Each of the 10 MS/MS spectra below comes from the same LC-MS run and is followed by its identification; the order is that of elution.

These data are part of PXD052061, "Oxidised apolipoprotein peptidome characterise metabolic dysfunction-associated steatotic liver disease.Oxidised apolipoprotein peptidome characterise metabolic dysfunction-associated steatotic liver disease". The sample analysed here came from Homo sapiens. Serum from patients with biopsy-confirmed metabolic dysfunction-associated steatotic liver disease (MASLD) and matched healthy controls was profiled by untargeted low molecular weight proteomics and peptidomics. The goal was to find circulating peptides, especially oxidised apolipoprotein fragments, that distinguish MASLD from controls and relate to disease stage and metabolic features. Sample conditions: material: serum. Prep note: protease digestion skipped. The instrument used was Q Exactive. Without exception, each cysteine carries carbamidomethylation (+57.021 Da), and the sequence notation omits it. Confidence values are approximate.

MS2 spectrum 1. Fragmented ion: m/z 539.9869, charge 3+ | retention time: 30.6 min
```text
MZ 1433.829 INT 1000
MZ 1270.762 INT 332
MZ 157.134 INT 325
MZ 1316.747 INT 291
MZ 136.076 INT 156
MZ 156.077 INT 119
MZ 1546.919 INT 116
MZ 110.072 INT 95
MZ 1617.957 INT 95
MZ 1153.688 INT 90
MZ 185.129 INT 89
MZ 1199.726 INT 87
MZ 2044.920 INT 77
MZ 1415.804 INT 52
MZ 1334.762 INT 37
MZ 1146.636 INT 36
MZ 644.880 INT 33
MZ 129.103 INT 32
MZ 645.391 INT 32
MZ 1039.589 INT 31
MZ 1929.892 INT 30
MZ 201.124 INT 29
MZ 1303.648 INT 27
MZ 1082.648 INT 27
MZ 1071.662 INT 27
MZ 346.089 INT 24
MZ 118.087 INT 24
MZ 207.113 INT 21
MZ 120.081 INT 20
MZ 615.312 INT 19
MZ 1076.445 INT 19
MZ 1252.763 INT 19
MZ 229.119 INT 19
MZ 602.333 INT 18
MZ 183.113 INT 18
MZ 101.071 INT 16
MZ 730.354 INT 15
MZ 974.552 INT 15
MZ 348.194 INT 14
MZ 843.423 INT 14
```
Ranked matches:
#1 ALYAQARAKGKTAGLV, strong
Explained intensity: 67%; Bonds covered: 7 of 15; Species: Homo sapiens
Annotation:
1433.83  y14+
1270.76  y13+
157.13  a2+
136.08  imm Y
1546.92  y15+
1617.96  precursor+
185.13  b2+
1199.73  y12+
1415.80  y14-H2O+
645.39  y7+
1071.66  y11+
118.09  y1+
1252.76  y13-H2O+
101.07  imm Q
348.19  b3+

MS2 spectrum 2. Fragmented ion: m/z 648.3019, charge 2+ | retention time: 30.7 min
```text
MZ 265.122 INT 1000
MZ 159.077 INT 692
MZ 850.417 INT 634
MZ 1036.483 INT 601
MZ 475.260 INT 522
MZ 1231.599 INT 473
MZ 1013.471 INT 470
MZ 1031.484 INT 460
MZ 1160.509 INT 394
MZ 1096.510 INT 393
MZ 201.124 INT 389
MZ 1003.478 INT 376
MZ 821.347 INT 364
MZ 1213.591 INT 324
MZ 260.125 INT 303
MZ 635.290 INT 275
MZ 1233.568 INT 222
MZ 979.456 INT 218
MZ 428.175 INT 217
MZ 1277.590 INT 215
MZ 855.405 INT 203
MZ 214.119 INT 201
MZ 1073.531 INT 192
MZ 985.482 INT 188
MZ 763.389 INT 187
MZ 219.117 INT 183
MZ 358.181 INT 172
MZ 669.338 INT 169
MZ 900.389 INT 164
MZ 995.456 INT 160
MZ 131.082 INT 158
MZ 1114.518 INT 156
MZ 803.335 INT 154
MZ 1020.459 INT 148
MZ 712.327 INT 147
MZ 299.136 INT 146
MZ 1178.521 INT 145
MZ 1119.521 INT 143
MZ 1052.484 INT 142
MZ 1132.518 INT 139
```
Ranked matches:
#1 TGTGESKCPLM[+15.9949]V, very strong
Explained intensity: 69%; Bonds covered: 9 of 11; Species: Homo sapiens
Annotation:
265.12  y2+
159.08  b2+
850.42  y7+
1036.48  y9+
475.26  y4+
1013.47  b10-H2O+
1031.48  b10+
1160.51  b11-H2O+
201.12  y2-CH4SO+
821.35  b8+
260.13  b3+
635.29  y5+
979.46  y8+
428.18  b5-H2O+
1073.53  y10-CH4SO+
763.39  y6+
358.18  internal-PLM[+15.9949]
900.39  b9-H2O+
131.08  a2+
1114.52  b11-CH4SO+
803.34  b8-H2O+
299.14  b4-H2O+
1178.52  b11+
1119.52  y10-H2O+

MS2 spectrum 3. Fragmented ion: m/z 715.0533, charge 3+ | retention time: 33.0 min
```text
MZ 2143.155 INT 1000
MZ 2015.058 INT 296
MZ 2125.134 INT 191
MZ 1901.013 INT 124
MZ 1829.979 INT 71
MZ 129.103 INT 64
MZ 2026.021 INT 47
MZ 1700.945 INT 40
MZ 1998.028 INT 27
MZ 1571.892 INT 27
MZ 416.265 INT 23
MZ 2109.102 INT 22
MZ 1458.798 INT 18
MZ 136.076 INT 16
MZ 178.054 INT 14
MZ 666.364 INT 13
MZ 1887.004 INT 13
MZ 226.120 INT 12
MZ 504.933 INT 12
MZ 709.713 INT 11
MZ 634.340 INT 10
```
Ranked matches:
#1 KNAEELKARISASAEELRQ, strong
Explained intensity: 80%; Bonds covered: 7 of 18; Species: Homo sapiens
Annotation:
2143.16  precursor+
2015.06  y18+
1901.01  y17+
1829.98  y16+
1700.95  y15+
1998.03  y18-NH3+
1571.89  y14+
416.27  y3+
1458.80  y13+
226.12  b2-NH3+
634.34  y17+++

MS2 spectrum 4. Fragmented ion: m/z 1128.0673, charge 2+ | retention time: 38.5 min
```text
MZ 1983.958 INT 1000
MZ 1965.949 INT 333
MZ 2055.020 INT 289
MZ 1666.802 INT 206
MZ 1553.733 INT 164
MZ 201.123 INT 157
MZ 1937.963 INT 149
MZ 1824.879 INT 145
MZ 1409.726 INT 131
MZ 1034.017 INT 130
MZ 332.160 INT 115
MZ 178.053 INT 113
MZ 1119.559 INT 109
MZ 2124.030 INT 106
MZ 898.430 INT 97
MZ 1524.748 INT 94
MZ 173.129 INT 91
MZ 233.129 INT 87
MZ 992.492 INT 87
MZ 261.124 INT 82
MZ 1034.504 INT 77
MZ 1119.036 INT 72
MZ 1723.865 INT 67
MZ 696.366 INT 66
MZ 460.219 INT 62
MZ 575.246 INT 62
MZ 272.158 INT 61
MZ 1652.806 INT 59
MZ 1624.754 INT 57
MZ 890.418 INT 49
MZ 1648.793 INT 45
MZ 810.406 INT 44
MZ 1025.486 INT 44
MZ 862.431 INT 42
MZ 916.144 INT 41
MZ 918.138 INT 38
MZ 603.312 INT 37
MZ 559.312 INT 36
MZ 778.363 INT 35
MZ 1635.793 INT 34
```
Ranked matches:
#1 SLAPYAQDTQEKLNHQLEGL, very strong
Explained intensity: 79%; Bonds covered: 13 of 19; Species: Homo sapiens
Annotation:
1983.96  y17+
1965.95  y17-H2O+
2055.02  y18+
201.12  b2+
1937.96  b17+
1824.88  b16+
1409.73  y12+
1034.02  b18++
332.16  internal-APY
1119.56  precursor-NH3++
2124.03  b19+
1524.75  y13+
173.13  a2+
233.13  internal-PY-CO
992.49  y17++
261.12  internal-PY
1723.87  y15+
696.37  y6+
460.22  internal-PYAQ
575.25  internal-PYAQD
272.16  b3+
1652.81  y14+
810.41  y7+
1025.49  b18-NH3++
862.43  y15++
603.31  b6+
559.31  y5+
1635.79  y14-NH3+

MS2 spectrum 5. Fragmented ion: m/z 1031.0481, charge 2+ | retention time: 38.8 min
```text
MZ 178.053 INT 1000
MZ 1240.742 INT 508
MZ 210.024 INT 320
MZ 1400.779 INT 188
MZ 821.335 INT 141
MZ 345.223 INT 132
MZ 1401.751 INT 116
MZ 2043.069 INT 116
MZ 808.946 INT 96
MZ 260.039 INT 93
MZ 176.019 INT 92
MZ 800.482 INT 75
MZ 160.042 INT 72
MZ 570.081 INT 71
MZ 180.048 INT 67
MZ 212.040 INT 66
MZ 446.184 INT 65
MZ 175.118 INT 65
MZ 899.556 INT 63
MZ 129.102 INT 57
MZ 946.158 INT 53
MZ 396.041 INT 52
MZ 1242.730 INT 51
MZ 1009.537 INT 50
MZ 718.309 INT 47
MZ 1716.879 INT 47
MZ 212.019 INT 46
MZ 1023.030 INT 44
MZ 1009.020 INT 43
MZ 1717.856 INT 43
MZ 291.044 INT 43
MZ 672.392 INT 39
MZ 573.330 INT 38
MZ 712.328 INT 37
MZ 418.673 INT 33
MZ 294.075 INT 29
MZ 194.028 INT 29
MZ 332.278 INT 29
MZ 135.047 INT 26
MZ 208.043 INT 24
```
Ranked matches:
#1 TGTGESKCPLMVKVLDAVR, strong
Explained intensity: 32%; Bonds covered: 9 of 18; Species: Homo sapiens
Annotation:
1240.74  y11+
1400.78  y12+
821.34  b8+
345.22  y3+
800.48  y7+
446.18  b5+
175.12  y1+
899.56  y8+
1716.88  b16+
672.39  y6+
573.33  y5+

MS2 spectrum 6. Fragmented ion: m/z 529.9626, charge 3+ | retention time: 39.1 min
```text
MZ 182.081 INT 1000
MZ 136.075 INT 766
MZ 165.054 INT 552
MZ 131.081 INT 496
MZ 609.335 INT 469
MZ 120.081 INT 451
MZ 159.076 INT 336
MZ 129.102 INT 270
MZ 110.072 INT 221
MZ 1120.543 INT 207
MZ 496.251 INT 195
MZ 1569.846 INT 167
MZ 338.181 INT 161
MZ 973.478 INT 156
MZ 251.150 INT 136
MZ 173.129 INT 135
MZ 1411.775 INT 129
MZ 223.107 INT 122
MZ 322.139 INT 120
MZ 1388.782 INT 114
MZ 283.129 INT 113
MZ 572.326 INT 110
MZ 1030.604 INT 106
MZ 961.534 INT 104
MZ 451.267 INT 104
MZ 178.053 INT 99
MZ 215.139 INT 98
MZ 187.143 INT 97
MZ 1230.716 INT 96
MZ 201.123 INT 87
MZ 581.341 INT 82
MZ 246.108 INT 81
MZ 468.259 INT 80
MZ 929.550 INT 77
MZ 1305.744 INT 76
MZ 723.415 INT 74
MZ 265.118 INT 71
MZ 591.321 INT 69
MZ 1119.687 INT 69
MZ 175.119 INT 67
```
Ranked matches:
#1 SASLHLPKLSITGTY, strong
Explained intensity: 68%; Bonds covered: 6 of 14; Species: Homo sapiens
Annotation:
182.08  y1+
136.08  imm Y
131.08  a2+
609.34  b6+
159.08  b2+
110.07  imm H
496.25  b5+
338.18  internal-SLH
251.15  internal-LH
173.13  internal-SL-CO
322.14  y3-H2O+
1388.78  b14-H2O+
283.13  y2+
961.53  y9-H2O+
451.27  internal-SLHL
215.14  internal-IT
187.14  internal-IT-CO
1230.72  b12-H2O+
201.12  internal-SL
581.34  a6+
246.11  b3+
468.26  a5+
929.55  b9-H2O+
1305.74  b13+
265.12  y2-H2O+
591.32  b6-H2O+

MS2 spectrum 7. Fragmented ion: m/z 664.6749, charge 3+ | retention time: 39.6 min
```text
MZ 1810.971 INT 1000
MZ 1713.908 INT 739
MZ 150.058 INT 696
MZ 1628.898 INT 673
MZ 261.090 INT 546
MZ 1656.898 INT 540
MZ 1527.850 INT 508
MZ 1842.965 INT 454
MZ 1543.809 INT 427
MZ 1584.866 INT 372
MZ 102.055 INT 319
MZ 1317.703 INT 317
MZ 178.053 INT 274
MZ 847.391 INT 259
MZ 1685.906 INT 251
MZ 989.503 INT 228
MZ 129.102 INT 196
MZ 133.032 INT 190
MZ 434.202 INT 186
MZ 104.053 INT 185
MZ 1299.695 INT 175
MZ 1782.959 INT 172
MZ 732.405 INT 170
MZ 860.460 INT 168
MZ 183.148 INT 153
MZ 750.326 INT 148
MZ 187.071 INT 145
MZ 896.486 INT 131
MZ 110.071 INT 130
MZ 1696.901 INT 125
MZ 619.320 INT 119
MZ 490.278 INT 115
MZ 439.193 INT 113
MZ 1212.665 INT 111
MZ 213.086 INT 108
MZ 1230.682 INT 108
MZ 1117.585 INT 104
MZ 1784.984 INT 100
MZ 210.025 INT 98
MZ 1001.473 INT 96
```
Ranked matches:
#1 [-17.0265]-QKLHELQEKLSPLGEEM, very strong
Explained intensity: 53%; Bonds covered: 12 of 16; Species: Homo sapiens
Annotation:
1713.91  b15+
150.06  y1+
261.09  y2-H2O+
1527.85  b13+
1842.97  b16+
1584.87  b14+
102.06  imm E
1317.70  b11+
989.50  b8+
104.05  imm M
1299.70  b11-H2O+
732.41  b6+
860.46  b7+
187.07  internal-GE
110.07  imm H
1696.90  b15-NH3+
619.32  b5+
490.28  b4+
1212.67  b10-H2O+
1230.68  b10+
1117.59  b9+

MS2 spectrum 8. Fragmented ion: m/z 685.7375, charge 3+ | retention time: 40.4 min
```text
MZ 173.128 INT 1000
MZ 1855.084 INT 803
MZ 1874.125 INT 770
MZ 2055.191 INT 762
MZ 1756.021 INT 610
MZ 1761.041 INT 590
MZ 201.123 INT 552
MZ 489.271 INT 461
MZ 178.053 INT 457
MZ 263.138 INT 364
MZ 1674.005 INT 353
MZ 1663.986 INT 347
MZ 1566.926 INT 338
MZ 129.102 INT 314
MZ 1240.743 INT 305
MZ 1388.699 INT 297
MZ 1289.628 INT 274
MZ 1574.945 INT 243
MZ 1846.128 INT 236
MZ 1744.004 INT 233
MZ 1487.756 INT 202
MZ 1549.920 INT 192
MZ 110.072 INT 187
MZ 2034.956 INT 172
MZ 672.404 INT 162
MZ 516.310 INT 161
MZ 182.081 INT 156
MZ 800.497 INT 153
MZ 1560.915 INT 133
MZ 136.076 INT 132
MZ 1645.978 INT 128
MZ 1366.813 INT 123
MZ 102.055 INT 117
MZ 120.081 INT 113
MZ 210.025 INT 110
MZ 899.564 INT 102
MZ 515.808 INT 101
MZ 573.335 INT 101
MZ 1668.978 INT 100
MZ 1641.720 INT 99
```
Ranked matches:
#1 SIVSALKREALVKGNPPIY, strong
Explained intensity: 62%; Bonds covered: 7 of 18; Species: Homo sapiens
Annotation:
173.13  a2+
1855.08  y17+
1874.13  b18+
2055.19  precursor+
1756.02  y16+
1761.04  b17+
201.12  b2+
489.27  y4+
1663.99  b16+
1566.93  b15+
1846.13  a18+
1744.00  b17-NH3+
1549.92  b15-NH3+
182.08  y1+
136.08  imm Y
1645.98  b16-H2O+
102.06  imm E
1668.98  y15+

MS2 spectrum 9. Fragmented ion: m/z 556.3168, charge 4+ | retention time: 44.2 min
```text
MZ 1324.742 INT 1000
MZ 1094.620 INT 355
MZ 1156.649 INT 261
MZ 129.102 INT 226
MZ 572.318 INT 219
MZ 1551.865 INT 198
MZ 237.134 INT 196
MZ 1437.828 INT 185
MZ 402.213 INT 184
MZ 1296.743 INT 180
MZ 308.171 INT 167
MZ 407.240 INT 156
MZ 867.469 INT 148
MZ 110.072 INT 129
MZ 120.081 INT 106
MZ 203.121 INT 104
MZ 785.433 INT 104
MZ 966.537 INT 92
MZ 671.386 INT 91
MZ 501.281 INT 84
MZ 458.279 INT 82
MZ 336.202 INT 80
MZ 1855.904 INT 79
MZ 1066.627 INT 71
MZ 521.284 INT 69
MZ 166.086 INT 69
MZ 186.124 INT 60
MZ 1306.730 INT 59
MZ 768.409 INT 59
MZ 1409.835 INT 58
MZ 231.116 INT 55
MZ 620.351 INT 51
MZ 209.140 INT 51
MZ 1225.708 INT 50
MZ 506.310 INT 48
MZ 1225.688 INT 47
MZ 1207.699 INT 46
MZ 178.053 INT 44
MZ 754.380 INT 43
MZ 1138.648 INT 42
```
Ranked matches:
#1 MVKVLDAVRGSPAINVAVHVF, very strong
Explained intensity: 73%; Bonds covered: 10 of 20; Species: Homo sapiens
Annotation:
1324.74  b13+
1156.65  b11+
572.32  y5+
1551.87  b15+
237.13  internal-VH
1437.83  b14+
402.21  y3+
1296.74  a13+
308.17  internal-AVH
407.24  internal-VAVH
110.07  imm H
120.08  imm F
203.12  a2+
785.43  y7+
671.39  y6+
501.28  y4+
458.28  b4+
336.20  internal-VHV
166.09  y1+
1306.73  b13-H2O+
768.41  y7-NH3+
1409.84  a14+
231.12  b2+
209.14  internal-VH-CO
1138.65  b11-H2O+

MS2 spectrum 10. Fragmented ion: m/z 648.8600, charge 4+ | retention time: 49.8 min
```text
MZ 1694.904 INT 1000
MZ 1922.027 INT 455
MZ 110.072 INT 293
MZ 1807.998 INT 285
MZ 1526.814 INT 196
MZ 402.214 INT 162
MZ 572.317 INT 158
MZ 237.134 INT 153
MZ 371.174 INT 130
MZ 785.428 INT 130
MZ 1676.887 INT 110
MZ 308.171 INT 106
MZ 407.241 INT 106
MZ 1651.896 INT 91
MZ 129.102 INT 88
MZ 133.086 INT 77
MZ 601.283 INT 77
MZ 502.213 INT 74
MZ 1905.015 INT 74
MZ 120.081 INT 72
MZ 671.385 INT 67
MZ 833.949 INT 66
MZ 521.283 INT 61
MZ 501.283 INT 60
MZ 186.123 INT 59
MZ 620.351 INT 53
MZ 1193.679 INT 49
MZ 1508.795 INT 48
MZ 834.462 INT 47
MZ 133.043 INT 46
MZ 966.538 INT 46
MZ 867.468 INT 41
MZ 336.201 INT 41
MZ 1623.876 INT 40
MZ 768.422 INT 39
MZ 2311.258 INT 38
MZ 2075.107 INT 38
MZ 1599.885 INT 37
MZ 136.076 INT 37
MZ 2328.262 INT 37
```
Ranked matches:
#1 CPLMVKVLDAVRGSPAINVAVHVF, very strong
Explained intensity: 85%; Bonds covered: 13 of 23; Species: Homo sapiens
Annotation:
1694.90  b16+
1922.03  b18+
110.07  imm H
1808.00  b17+
1526.81  b14+
402.21  y3+
572.32  y5+
237.13  internal-VH
371.17  b3+
785.43  y7+
1676.89  b16-H2O+
308.17  internal-AVH
407.24  internal-VAVH
1651.90  y16+
601.28  b5+
502.21  b4+
1905.02  b18-NH3+
120.08  imm F
671.39  y6+
501.28  y4+
1508.80  b14-H2O+
133.04  a1+
336.20  y6++
1623.88  b15+
2311.26  b22-NH3+
2075.11  b20-NH3+
2328.26  b22+